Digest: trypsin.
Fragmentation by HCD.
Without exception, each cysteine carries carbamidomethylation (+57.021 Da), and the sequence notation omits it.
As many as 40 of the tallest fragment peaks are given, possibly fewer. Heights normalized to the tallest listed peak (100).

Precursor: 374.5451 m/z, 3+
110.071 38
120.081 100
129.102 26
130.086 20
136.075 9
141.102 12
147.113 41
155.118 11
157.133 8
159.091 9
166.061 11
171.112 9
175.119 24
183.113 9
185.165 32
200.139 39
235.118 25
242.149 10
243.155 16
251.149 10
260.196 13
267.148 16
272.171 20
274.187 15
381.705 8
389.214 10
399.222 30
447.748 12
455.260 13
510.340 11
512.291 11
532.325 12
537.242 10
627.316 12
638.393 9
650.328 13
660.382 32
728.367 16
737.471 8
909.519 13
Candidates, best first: {"NIPHQFLPR": "very high, 99%"}
Elemental formula: C52H80N16O12
Intensity explained: 45%
Residues whose order the peaks leave open: N1-I2, F6-L7
Fragment assignments:
mz,ion
110.071,imm. H
120.081,imm. F
175.119,y1
200.139,a2
235.118,PH internal
272.171,y2
399.222,y6++
447.748,y7++
532.325,y4
660.382,y5